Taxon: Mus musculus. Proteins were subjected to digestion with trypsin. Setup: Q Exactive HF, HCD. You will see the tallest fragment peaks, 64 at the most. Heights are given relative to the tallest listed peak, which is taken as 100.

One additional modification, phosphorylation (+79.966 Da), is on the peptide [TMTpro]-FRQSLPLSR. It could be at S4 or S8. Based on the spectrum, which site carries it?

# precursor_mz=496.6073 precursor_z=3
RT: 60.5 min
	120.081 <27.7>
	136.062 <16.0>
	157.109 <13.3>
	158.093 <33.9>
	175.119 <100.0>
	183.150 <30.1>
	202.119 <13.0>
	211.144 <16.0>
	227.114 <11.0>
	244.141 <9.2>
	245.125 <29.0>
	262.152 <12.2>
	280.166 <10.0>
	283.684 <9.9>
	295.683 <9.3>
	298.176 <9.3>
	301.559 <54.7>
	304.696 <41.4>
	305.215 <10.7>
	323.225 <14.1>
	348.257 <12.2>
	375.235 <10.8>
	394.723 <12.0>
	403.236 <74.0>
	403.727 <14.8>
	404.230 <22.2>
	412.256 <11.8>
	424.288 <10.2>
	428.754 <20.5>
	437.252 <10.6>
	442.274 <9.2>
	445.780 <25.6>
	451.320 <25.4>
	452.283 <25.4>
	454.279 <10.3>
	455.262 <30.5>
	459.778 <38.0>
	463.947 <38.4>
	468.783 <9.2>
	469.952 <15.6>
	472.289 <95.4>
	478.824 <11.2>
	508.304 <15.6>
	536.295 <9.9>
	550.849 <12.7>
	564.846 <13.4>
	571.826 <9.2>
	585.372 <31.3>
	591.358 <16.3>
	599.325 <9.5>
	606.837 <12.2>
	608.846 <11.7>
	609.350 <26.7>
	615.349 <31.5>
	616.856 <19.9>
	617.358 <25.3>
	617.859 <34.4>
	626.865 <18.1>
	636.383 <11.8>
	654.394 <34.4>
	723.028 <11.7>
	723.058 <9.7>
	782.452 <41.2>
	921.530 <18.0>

S4 is the modified position, so the peptide reads [TMTpro]-FRQS[Phospho]LPLSR. S4 accounts for y2 at 262.152, y4 at 472.289 and y5 at 585.372, which S8 cannot do.

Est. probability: 0.99
Annotated peaks: 175.119 is y1, 262.152 is y2, 375.235 is y3, 472.289 is y4, 585.372 is y5, 452.283 is b1, 304.696 is b2(2+), 157.109 is y1-H2O, 158.093 is y1-NH3, 244.141 is y2-H2O, 245.125 is y2-NH3, 454.279 is y4-H2O, 455.262 is y4-NH3, 654.394 is y6-H3PO4, 782.452 is y7-H3PO4, 591.358 is b2-NH3, 403.236 is b4-H3PO4(2+), 459.778 is b5-H3PO4(2+), 508.304 is b6-H3PO4(2+), 564.846 is b7-H3PO4(2+), 424.288 is a1, 463.947 is parent-H3PO4(3+), 183.150 is internal LP-CO, 211.144 is internal LP, 280.166 is internal PLS-H2O, 298.176 is internal PLS, 120.081 is immonium F, 305.215 is intact tag